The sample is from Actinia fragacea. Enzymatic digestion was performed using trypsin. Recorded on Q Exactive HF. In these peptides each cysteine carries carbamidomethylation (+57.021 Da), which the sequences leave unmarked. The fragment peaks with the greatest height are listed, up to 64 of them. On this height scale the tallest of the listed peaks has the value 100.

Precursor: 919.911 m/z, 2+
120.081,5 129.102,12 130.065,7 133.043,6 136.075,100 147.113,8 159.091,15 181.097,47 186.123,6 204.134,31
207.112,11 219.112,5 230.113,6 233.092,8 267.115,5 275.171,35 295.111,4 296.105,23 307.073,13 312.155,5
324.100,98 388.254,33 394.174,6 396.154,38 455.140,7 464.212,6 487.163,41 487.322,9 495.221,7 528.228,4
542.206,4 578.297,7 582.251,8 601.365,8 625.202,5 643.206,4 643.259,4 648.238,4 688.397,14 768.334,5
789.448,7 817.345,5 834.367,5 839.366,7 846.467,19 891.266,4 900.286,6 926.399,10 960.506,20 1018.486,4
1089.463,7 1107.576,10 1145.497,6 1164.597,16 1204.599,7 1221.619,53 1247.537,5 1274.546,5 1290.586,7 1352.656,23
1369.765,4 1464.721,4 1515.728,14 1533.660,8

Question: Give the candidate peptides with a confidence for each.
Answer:
#1 YCYMGGFNGTSNVLAGK, high

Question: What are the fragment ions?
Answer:
mz,ion
147.113,y1
204.134,y2
275.171,y3
388.254,y4
487.322,y5
601.365,y6
688.397,y7
789.448,y8
846.467,y9
960.506,y10
1107.576,y11
1164.597,y12
1221.619,y13
1352.656,y14
1515.728,y15
324.100,b2
487.163,b3
129.102,y1-H2O
186.123,y2-H2O
1204.599,y13-NH3
296.105,a2
267.115,internal YM-CO
295.111,internal YM
455.140,internal CYM
120.081,Imm-F
133.043,Imm-C(cam)
136.075,Imm-Y